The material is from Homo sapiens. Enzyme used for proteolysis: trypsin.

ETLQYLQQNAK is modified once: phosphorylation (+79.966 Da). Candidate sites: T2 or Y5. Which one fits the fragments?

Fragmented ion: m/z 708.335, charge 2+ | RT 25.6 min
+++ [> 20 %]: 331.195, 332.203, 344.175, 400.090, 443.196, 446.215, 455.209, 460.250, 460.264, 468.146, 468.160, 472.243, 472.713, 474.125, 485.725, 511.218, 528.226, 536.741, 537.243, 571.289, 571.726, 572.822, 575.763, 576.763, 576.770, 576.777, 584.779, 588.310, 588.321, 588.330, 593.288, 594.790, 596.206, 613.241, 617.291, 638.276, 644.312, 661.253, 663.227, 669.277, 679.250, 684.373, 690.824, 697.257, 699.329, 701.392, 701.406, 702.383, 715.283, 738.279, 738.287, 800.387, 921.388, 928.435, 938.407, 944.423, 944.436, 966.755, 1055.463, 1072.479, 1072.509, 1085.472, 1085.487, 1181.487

Site assignment: Y5 (ETLQY[Phospho]LQQNAK). The assignment to Y5 agrees with y8 2+ at 536.741, y9 2+ at 593.288 and y7 at 944.423, while the assignment to T2 does not.

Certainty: secure, 99%
Peak identities: 588.310 = y5, 699.329 = precursor-H2O 2+, 1055.463 = y8-NH3, 701.392 = y6, 944.423 = y7, 593.288 = y9 2+, 697.257 = b5-H2O, 536.741 = y8 2+, 528.226 = y8-NH3 2+, 584.779 = y9-NH3 2+, 472.243 = b4, 460.250 = y4, 455.209 = b4-NH3, 1072.479 = y8, 613.241 = int. QY[Phospho]LQ, 344.175 = b3, 571.289 = y5-NH3, 684.373 = y6-NH3, 472.713 = y7 2+, 938.407 = b7-H2O, 1181.487 = b9-NH3